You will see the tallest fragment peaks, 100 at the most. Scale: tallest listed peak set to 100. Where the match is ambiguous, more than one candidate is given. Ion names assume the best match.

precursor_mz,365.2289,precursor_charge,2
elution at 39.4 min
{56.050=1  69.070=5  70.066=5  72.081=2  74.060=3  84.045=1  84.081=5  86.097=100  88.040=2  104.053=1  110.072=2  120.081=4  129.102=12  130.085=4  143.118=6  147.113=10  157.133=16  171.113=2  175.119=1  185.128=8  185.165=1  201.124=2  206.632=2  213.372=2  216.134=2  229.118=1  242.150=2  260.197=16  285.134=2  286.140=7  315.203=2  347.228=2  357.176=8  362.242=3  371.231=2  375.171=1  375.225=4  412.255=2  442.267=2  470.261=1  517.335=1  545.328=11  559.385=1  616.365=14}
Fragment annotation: 84.08 imm K-NH3; 86.10 imm L/I; 88.04 imm D; 129.10 y1-H2O; 130.09 y1-NH3; 143.12 int GL-CO; 147.11 y1; 157.13 a2; 171.11 int GL; 185.13 b2; 201.12 int LD-CO; 229.12 int LD; 242.15 b3; 260.20 y2; 286.14 int GLD; 357.18 int AGLD; 375.23 y3; 442.27 a5; 470.26 b5; 545.33 y5; 616.37 y6
Possible peptides:
1. IAGLDIK	confident
Chemical formula: C33H60N8O10 | Precursor mass error: +0.0 ppm | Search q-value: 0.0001 | Neutral mass: 728.443 Da | Order not fixed by the main ion series: none

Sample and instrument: The specimen is from Maribacter sp. MAR_2009_72. Cells pelleted, bead-beating lysis, short SDS-PAGE run, in-gel trypsin digestion, C18 desalting; EASY-nLC 1200 with self-packed C18 column, 85 min gradient, Q Exactive HF data-dependent top 15 acquisition, label-free quantification. Digestion: trypsin. Fragment spectra were generated by HCD and measured on Q Exactive HF.